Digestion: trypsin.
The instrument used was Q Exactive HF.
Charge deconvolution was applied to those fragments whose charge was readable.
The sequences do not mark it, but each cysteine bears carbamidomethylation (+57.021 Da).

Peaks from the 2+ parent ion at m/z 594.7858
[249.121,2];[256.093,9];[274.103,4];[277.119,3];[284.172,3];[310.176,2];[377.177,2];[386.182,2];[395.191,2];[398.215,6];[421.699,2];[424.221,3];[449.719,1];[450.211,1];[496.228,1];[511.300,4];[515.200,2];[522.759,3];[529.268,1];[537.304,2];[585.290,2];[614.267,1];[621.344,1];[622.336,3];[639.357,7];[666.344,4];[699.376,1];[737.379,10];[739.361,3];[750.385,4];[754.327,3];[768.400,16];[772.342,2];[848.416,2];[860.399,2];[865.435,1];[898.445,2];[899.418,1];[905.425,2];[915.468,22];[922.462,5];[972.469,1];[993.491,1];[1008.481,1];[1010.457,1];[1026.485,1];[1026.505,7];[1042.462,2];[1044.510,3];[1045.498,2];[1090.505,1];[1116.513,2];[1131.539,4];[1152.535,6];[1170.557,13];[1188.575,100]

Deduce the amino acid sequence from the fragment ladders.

For the precursor at m/z 594.7858 in charge state 2+, the neutral mass is 1187.557 Da.

y fragments, read from the C-terminus, starting with one water and one proton (19.018):
y2 284.172: +265.154 = tentatively H + K, order unknown
y3 398.215: +114.043 = N
y4 511.300: +113.085 = L/I
y5 639.357: +128.057 = Q
y6 768.400: +129.043 = E
y7 915.468: +147.068 = F
y8 1044.510: +129.042 = E
y9 1131.539: +87.029 = S
From the last y ion up to MH+: 57.03 = G

The b series is read from the N-terminus and starts from a proton (1.007):
b 274.103: +273.096 = tentatively C(+57.02) + L/I, or S + W, order unknown
b 1042.462: +768.359 = a gap (residues unknown)
Final b -> MH+ less water: 128.09 = K

b 1042.462 plus y 284.172 differs from the neutral mass plus two protons by 137.06 = H

The matched sequence, GSEFEQINHK, has a theoretical mass of 1187.557 Da. The ladders do not distinguish L from I.

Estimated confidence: secure
Identified fragments:
mz,ion
284.17,y2
398.22,y3
511.30,y4
639.36,y5
768.40,y6
915.47,y7
1044.51,y8
522.76,y8++
1131.54,y9
274.10,b3
1042.46,b9
622.34,y5-NH3
750.39,y6-H2O
898.45,y7-NH3
1026.51,y8-H2O
256.09,b3-H2O